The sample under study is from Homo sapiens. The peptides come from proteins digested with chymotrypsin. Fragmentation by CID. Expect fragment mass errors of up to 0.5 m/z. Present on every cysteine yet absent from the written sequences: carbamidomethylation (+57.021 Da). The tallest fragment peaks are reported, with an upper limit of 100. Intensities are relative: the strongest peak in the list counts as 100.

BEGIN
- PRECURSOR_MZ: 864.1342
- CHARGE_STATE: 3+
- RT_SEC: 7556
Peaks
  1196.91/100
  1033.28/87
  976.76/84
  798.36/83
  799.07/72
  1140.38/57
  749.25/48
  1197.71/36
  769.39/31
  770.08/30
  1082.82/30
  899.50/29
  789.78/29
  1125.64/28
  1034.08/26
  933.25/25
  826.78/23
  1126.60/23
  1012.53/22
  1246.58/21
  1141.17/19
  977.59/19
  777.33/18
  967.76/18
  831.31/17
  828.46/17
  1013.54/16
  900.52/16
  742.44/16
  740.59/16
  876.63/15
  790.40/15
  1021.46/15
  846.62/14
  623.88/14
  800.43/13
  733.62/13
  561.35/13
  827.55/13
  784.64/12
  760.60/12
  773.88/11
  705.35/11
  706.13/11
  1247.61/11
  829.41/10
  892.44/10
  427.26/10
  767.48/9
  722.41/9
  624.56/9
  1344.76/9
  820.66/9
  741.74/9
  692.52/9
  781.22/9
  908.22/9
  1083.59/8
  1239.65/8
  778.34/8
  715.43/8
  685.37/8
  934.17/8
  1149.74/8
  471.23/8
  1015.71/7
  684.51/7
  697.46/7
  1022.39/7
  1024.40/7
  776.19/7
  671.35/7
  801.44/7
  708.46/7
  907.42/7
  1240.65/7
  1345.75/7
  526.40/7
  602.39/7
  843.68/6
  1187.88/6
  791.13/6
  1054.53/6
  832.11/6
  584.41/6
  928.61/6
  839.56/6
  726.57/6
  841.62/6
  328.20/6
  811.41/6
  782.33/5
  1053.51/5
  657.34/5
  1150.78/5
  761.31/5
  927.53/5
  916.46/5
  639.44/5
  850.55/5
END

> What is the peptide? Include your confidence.
VVLDVISLVDKYPKEDSEIRCL
Match probability: 0.99

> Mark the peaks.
[(1196.91, "y20++"), (1033.28, "y17++"), (976.76, "y16++"), (798.36, "y20+++"), (1140.38, "y19++"), (769.39, "y12++"), (1082.82, "y18++"), (933.25, "y15++"), (826.78, "y13++"), (1246.58, "y10"), (777.33, "y6"), (831.31, "y21+++"), (876.63, "y14++"), (1021.46, "y8"), (623.88, "y10++"), (561.35, "y4"), (705.35, "y11++"), (1247.61, "y10 M+1"), (892.44, "y7"), (427.26, "b4"), (1344.76, "b12"), (820.66, "b21+++"), (778.34, "y6 M+1"), (1149.74, "y9"), (1015.71, "b18++"), (1022.39, "y8 M+1"), (708.46, "b7-H2O"), (907.42, "b16++"), (1345.75, "b12 M+1"), (526.40, "b5"), (839.56, "b8"), (726.57, "b7"), (1053.51, "b10"), (1150.78, "y9 M+1"), (639.44, "b6")]

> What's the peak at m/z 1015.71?
m/z 1015.71, ion b18++, the first 18 residues (VVLDVISLVDKYPKEDSE), charge 2+.

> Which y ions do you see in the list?
y4, y6, y7, y8, y9, y10, y11, y12, y13, y14, y15, y16, y17, y18, y19, y20 and y21.

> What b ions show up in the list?
b4, b5, b6, b7, b8, b10, b12, b16, b18 and b21.

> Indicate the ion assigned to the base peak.
Identity of m/z 1196.91: y20++ - the last 20 residues (LDVISLVDKYPKEDSEIRCL), charge 2+.